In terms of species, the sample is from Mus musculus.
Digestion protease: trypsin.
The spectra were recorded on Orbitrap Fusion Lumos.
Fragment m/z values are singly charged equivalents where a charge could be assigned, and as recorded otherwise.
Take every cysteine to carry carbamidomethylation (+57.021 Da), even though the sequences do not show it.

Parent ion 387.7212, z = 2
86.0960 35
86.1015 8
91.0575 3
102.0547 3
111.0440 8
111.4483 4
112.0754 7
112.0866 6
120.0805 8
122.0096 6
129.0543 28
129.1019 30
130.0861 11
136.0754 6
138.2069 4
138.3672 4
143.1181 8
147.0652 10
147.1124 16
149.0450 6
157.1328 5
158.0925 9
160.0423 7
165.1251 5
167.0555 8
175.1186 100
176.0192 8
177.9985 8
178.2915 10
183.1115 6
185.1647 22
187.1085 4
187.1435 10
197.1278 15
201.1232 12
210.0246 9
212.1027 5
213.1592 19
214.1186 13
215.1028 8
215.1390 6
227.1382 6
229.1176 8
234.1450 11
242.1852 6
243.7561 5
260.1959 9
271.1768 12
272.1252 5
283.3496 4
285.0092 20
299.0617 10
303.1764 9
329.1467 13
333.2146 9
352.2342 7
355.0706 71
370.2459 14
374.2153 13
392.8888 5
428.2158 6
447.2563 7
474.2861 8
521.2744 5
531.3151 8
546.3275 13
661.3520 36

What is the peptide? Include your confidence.
  LDVNVSK, probability 99%

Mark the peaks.
661.3520 is y_6+; 86.0960 is imm(L/I); 129.1019 is y_1-H2O+; 147.1124 is y_1+; 546.3275 is y_5+; 201.1232 is a_2+; 234.1450 is y_2+; 130.0861 is y_1-NH3+; 333.2146 is y_3+; 229.1176 is b_2+; 447.2563 is y_4+